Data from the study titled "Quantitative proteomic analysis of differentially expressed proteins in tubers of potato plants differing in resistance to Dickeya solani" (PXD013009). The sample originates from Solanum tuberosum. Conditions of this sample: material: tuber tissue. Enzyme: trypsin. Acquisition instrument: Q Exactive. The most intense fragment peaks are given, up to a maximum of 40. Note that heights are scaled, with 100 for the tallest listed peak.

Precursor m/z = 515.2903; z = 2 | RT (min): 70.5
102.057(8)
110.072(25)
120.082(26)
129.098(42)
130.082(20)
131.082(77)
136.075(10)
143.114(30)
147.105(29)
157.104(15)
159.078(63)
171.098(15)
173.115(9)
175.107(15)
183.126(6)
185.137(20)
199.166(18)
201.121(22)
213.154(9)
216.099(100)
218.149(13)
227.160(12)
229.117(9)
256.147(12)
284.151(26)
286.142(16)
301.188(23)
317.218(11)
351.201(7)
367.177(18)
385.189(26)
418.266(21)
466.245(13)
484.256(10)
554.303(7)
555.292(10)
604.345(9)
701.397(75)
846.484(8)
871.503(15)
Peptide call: SAGLPWTVAK (very high, 99%)
Mods: none
Formula: C48H76N12O13
Explained intensity: 53%
Cleavages seen: 7 of 9
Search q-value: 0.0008
Protein match: Fumarylacetoacetase-like C-terminal domain-containing protein (KY290_003871, A0ABQ7WW50)
Position in protein: 145-154
Taxon: Solanum tuberosum
Marked peaks: 131.082 [a2], 159.078 [b2], 201.121 [y2-NH3], 216.099 [b3], 218.149 [y2], 317.218 [y3], 351.201 [y6++], 367.177 [internal PWT-H2O], 385.189 [internal PWT], 418.266 [y4], 484.256 [internal PWTV], 555.292 [internal PWTVA], 604.345 [y5], 701.397 [y6], 871.503 [y8]